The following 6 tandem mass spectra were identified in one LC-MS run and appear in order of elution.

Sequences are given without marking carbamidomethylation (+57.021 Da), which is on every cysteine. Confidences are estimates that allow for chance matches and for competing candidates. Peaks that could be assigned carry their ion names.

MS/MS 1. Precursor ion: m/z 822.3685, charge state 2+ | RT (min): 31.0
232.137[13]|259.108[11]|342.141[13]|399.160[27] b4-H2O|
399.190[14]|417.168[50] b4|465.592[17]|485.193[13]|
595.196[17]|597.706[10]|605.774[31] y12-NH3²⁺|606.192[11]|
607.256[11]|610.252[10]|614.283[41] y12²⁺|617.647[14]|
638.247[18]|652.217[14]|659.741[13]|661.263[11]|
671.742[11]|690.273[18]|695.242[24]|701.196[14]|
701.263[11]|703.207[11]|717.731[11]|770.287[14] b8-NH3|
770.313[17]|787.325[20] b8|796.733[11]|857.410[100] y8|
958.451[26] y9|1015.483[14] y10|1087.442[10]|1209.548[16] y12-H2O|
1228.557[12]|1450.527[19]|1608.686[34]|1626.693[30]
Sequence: NSTNPDGTPSDANTPR, good, 90%

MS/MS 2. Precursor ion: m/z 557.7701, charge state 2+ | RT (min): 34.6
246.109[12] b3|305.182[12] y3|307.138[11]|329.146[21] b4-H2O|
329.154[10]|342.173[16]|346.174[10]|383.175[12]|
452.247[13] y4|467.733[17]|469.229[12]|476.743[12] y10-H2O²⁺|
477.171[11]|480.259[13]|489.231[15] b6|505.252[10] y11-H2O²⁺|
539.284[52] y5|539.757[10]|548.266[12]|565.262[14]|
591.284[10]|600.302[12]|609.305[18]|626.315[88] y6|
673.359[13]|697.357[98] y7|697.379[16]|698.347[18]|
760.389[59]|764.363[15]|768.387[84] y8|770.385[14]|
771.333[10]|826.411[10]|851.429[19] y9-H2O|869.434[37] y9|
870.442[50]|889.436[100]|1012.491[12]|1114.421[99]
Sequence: SGTTAASSFTGK, firm, 99%

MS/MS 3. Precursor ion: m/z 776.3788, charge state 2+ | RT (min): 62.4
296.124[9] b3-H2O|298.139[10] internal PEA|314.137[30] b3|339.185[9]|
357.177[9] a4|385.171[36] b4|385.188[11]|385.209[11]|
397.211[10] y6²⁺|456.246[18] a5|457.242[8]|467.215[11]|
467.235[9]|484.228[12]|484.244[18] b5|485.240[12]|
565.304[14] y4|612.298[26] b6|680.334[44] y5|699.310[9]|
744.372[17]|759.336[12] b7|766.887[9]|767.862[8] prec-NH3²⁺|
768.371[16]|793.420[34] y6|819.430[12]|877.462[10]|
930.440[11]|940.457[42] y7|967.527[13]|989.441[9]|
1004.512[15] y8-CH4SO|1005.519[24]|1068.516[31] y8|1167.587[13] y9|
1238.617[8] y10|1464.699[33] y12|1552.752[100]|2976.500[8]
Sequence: SPEAVQM(ox)IDNIYR, firm, 99%

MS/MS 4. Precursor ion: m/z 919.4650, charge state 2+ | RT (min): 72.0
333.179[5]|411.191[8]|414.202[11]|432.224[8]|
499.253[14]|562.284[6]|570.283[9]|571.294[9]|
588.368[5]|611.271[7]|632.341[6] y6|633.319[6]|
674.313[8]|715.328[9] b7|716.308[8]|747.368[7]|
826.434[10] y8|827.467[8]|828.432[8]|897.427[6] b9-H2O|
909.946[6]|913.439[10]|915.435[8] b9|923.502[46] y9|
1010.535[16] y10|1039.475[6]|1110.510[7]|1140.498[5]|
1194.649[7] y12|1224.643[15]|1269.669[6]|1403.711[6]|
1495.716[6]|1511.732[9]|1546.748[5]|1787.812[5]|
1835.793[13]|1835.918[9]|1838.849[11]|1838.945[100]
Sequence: TANDEIALSPPPPSFPGK, good, 90%

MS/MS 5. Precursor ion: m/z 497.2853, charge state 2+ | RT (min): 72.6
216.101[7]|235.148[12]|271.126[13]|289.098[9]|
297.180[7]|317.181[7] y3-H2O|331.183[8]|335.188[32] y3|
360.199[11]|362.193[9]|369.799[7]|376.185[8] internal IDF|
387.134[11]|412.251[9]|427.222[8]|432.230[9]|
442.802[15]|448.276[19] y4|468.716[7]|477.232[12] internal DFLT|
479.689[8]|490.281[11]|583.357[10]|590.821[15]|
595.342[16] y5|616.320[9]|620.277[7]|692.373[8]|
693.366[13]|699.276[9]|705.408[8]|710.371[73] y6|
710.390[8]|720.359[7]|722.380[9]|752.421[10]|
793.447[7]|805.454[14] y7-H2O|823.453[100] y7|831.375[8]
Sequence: AVIDFLTSK, firm, 99%

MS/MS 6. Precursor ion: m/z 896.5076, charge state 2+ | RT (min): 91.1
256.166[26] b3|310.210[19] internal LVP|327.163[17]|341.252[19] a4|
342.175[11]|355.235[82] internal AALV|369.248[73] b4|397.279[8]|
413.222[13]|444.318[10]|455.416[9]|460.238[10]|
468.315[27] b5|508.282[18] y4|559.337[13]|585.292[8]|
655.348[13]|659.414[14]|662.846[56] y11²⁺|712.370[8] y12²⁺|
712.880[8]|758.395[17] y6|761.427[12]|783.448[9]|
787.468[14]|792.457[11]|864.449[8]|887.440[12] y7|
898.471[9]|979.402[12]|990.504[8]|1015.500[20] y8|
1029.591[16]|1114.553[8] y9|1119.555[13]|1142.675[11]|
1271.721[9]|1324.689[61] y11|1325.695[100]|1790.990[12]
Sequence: IAALVPLVQESYGIYR, firm, 99%

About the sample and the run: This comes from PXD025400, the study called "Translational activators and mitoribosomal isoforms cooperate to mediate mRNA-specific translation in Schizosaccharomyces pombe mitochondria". The sample is from Schizosaccharomyces pombe 927. The study identifies translational activators (Cbp7, Cbp8) and partners controlling Cytb and Cox1 synthesis in fission yeast mitochondria. cMyc-tagged Cbp7, Mrh5 and Ppr4 were immunoprecipitated from mitochondrial extracts, with an untagged wild type as control, and co-purifying proteins were identified by LC-MS/MS. Anti-cMyc immunoprecipitation from mitochondria (Mg2+), short SDS-PAGE migration, Coomassie staining, in-gel trypsin digestion; nanoElute C18 Aurora column 100 min gradient, timsTOF Pro PASEF DDA, m/z 100-1700. Sample details: material: mitochondria; extract: anti-cMyc immunoprecipitate. Protease: trypsin. Recorded on timsTOF Pro.